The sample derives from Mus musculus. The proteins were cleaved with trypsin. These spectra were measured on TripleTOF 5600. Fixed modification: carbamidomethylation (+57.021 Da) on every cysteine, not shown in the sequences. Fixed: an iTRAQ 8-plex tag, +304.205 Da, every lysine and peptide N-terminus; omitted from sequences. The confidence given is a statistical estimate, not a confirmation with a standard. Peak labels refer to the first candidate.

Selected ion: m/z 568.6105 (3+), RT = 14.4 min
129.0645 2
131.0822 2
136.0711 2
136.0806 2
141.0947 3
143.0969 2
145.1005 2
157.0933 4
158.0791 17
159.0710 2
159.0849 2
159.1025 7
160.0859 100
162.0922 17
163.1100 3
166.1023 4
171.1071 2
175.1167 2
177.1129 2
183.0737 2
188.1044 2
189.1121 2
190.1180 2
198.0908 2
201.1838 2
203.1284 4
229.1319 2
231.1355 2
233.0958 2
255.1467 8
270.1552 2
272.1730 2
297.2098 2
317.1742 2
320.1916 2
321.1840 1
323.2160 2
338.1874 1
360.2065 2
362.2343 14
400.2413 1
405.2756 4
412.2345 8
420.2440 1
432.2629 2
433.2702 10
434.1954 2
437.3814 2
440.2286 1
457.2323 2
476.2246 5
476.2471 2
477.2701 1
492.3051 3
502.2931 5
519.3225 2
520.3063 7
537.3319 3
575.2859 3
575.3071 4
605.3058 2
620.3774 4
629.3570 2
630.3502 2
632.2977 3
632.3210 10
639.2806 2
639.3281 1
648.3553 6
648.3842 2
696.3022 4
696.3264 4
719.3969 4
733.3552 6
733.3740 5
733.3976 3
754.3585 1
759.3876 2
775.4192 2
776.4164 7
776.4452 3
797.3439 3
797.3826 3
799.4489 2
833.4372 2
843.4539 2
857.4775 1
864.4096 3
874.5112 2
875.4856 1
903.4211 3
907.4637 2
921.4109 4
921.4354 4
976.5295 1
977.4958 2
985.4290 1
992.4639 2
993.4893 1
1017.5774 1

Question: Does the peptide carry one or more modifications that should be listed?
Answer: Yes. Modification list: oxidation on M12.

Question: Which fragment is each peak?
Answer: {"y1 +R": 175.1167, "y2 +P": 272.1730, "y4 +GM[Oxidation]": 476.2246, "y5 +Y": 639.2806, "y6 +G": 696.3022, "y9 +GMT": 985.4290, "b1 +G": 362.2343, "b2 +A": 433.2702, "b3 +S": 520.3063, "b4 +Q": 648.3553, "b5 +A": 719.3969, "b6 +G": 776.4164, "b7 +M": 907.4637, "y2-NH3": 255.1467, "y10-CH4SO": 992.4639, "b3-H2O": 502.2931, "b4-H2O": 630.3502, "b6-NH3": 759.3876, "a2": 405.2756, "a3": 492.3051}

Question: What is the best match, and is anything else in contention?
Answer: GASQAGMTGYGM[Oxidation]PR
How sure: confident